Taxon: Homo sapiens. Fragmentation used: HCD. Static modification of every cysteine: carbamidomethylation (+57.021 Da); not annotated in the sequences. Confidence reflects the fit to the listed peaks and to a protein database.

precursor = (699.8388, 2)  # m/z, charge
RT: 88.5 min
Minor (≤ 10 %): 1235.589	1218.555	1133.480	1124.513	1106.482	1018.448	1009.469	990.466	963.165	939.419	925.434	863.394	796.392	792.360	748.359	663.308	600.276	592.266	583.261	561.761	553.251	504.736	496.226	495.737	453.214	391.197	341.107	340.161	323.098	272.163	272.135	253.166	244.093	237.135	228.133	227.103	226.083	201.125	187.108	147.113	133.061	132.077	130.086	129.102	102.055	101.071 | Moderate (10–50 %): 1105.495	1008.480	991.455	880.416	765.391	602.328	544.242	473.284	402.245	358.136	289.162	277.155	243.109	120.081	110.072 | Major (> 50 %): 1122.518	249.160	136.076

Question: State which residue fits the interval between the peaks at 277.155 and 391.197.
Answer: For a gap of 114.042, the match is asparagine (N), with residue mass 114.043.

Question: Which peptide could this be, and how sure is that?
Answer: YLNQDYEALRN
Est. probability: 99%

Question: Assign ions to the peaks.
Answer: immonium Q 101.071; immonium E 102.055; y1 133.061; immonium Y 136.076; int(LN) 228.133; int(NQ) 243.109; int(QD) 244.093; a2 249.160; y2-NH3 272.135; b2 277.155; y2 289.162; int(NQD) 358.136; b3 391.197; y3 402.245; y4 473.284; y8-H2O(2+) 495.737; y8-NH3(2+) 496.226; y8(2+) 504.736; y9-NH3(2+) 553.251; y9(2+) 561.761; y5 602.328; y6-NH3 748.359; y6 765.391; y7-NH3 863.394; y7 880.416; y8-H2O 990.466; y8-NH3 991.455; y8 1008.480; y9-NH3 1105.495; y9 1122.518; y10 1235.589

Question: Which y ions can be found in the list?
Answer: y1, y2, y3, y4, y5, y6, y7, y8, y9 and y10.

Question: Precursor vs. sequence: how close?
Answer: From the calculated m/z, 699.8360, an error of +3.9 ppm follows.

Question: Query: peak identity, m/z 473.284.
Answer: m/z 473.284 is labelled y4, which refers to the last 4 residues (ALRN), charge 1+.

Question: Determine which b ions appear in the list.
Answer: b2 and b3.